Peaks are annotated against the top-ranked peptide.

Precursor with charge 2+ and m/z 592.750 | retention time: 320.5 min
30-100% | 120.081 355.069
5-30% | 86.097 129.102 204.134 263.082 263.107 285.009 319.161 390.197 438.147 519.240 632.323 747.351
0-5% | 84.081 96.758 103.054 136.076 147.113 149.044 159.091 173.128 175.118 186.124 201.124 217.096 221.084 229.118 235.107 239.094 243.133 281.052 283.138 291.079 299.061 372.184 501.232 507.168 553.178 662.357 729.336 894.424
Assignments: 147.113 y1, 204.134 y2, 319.161 y3, 390.197 y4, 519.240 y5, 632.323 y6, 747.351 y7, 894.424 y8, 291.079 b2, 438.147 b3, 553.178 b4, 129.102 y1-H2O, 186.124 y2-H2O, 372.184 y4-H2O, 501.232 y5-H2O, 729.336 y7-H2O, 263.082 a2, 201.124 internal-DI-CO, 229.118 internal-DI, 243.133 internal-IE, 84.081 immonium K-NH3, 86.097 immonium L/I, 120.081 immonium F
Matches: {"C[Pyro-carbamidomethyl]FFDIEADGK": "75%", "something unlisted": "25%"}
Observed mass: 1183.485 Da

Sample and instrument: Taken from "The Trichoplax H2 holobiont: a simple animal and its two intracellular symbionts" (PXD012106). The sample is from Trichoplax sp. H2. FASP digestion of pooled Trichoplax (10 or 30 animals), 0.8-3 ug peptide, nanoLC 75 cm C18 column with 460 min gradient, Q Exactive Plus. Proteolytic enzyme: trypsin. Dissociation method: HCD.